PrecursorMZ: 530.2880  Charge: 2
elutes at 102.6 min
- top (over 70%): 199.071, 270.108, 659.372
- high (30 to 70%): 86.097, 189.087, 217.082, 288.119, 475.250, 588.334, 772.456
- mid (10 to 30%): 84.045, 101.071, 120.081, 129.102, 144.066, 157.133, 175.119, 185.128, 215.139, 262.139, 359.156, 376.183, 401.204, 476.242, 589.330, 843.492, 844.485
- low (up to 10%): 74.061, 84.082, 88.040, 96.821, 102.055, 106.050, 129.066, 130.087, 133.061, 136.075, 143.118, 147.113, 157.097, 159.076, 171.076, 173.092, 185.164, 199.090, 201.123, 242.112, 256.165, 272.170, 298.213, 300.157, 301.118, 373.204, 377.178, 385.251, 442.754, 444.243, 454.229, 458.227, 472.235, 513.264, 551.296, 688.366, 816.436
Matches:
1. DTALAIVNDK (99%)
Mods: none
Chemical formula: C45H78N12O17
Calculated monoisotopic mass: 1058.5608 Da
Error: +0.6 ppm
Explained intensity: 76%
Bonds covered: 8 of 9
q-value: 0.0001
Measured neutral mass: 1058.561 Da
Explained peaks:
270.108 b3-18
659.372 y6
199.071 b2-18
86.097 Imm-L/I
189.087 a2
288.119 b3
772.456 y7
217.082 b2
475.250 y4
588.334 y5
376.183 y3
843.492 y8
129.102 y1-18
157.133 internal-AL-28
185.128 internal-AL
262.139 y2
401.204 b4
359.156 y3-17
147.113 y1
472.235 b5
88.040 a1
84.082 Imm-K-17
74.061 Imm-T
256.165 internal-ALA
454.229 b5-18
173.092 internal-TA
458.227 y4-17
444.243 a5
298.213 internal-LAI
130.087 y1-17

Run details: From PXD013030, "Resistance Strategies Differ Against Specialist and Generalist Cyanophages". Conditions of this sample: organism: Synechococcus; treatment: uninfected. Digested with trypsin. Acquired on Q Exactive with HCD.